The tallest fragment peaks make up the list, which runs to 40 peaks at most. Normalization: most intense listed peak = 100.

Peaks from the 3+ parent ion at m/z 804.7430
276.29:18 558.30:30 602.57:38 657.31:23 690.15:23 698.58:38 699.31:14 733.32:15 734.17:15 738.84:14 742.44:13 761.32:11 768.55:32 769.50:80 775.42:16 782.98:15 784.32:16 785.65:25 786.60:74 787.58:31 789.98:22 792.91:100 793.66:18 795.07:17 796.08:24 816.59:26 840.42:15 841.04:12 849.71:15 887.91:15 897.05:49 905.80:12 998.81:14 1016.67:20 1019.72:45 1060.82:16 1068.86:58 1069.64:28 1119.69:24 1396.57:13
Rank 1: AFVNC(+47.98)DENSRLVSLTLNLVTR
How sure: weak
Alternative assignments: -
Measured neutral mass: 2411.207 Da
Annotated peaks: 276.29 = y2, 602.57 = y5, 816.59 = y7, 1016.67 = y9, 558.30 = y10++, 1396.57 = b12, 742.44 = b13++, 1019.72 = b18++, 1068.86 = b19++, 1119.69 = b20++, 690.15 = b12-H2O++, 789.98 = b14-H2O++, 840.42 = b15-H2O++, 897.05 = b16-H2O++, 699.31 = y18+++ or b12++

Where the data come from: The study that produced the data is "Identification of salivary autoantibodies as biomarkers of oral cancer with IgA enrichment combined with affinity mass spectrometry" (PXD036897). The origin of the sample is Homo sapiens. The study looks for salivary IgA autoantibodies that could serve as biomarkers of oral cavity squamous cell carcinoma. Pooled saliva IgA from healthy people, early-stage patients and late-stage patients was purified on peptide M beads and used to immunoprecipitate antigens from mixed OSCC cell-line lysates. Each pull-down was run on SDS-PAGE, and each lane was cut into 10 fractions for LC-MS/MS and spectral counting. The sample: run type: fraction series; strain: OECM-1 and SCC4 cell lysate (mixed); material: antigens immunoprecipitated with salivary IgA; treatment: pull-down with pooled salivary IgA (peptide M beads); extract: SDS-PAGE in-gel tryptic digest; fraction: gel slice 05. Cleaved with trypsin. Fragmentation: CID; instrument: LTQ Orbitrap XL. Expect fragment mass errors of up to 0.5 m/z.